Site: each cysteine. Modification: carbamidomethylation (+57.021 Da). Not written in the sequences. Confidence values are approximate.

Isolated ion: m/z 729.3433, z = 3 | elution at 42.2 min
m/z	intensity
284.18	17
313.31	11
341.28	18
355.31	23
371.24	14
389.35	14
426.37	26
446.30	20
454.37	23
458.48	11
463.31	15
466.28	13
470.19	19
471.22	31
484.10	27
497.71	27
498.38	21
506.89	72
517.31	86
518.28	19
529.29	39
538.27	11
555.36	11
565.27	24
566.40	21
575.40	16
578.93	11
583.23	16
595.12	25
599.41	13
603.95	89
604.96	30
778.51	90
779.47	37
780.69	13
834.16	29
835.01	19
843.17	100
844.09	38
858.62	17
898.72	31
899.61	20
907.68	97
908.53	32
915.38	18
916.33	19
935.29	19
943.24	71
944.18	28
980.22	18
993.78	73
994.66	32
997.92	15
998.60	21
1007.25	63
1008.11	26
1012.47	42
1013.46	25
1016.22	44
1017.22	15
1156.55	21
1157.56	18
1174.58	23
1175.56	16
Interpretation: EATAEEVLHGHPHGLHGNSGH (confidence 0.99)
Modified residues: none
Chemical formula: C92H136N32O31
Calculated mass: 2185.0049 Da
Mass error: +1.4 ppm
Matched intensity: 46%
Backbone bonds with an ion: 10 of 20
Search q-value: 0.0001
Protein match: Peptidyl-prolyl cis-trans isomerase (B9G79_16630, A0A1Z3NCB3)
Species: Bdellovibrio bacteriovorus
Measured neutral mass: 2185.008 Da
Order not shown by the fragments: E1-A2, E6-H9, H13-H16, G17-G20
Fragment annotation: 471.22 y5 | 915.38 y9 | 458.48 y9^2 | 1012.47 y10 +P | 506.89 y10^2 | 575.40 y11^2 +H | 603.95 y12^2 +G | 843.17 y16^2 | 907.68 y17^2 +E | 943.24 y18^2 +A | 993.78 y19^2 +T | 1174.58 b11 | 858.62 b16^2 | 1016.22 b20^2 | 284.18 b3-H2O | 1156.55 b11-H2O | 578.93 b11-H2O^2 | 778.51 y8 or y15^2 | 1013.46 y10 iso1 | 1157.56 b11-H2O iso1 | 1175.56 b11 iso1

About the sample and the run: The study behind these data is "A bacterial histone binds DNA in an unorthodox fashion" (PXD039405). Recorded for this sample: organism: Bdellovibrio bacteriovorus; material: cells; extract: sucrose gradient top fraction (soluble cytosolic proteins); method: LTQ Orbitrap Velos, CID, 120 min stepped gradient. The proteins had been digested by trypsin. Fragmentation technique: CID. Expect fragment mass errors of up to 0.5 m/z.